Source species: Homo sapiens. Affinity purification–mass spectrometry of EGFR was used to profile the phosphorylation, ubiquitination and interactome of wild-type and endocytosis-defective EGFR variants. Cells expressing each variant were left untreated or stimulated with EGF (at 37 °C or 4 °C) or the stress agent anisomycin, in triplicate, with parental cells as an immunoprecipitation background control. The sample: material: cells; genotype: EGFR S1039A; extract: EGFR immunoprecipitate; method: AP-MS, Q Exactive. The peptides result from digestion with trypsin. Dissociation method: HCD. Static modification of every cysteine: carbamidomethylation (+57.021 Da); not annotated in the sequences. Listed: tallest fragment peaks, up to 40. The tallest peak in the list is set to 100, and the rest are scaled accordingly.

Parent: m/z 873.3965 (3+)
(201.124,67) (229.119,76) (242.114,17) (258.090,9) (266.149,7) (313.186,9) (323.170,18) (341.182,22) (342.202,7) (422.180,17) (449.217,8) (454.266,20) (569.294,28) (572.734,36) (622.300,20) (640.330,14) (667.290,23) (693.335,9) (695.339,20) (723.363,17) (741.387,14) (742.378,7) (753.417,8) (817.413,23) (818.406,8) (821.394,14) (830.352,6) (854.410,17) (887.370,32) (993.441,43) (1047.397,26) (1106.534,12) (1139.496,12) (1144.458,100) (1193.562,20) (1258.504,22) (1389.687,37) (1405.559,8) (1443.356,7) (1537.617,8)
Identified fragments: 449.217: y4 | 667.290: y6 | 830.352: y7 | 887.370: y8 | 1047.397: y9 | 1144.458: y10 | 572.734: y10^2+ | 1258.504: y11 | 1405.559: y12 | 229.119: b2 | 342.202: b3 | 201.124: a2 | 242.114: internal PGS | 258.090: internal PC | 341.182: internal PGSV | 454.266: internal PGSVI | 569.294: internal PGSVID
Putative peptide: DLIPGSVIDATMFNPCGYSMNGMK
How sure: fairly confident, 90%
Chemical formula: C112H176N28O36S4 | Explained intensity: 58% | Organism: Homo sapiens | Neutral mass: 2617.168 Da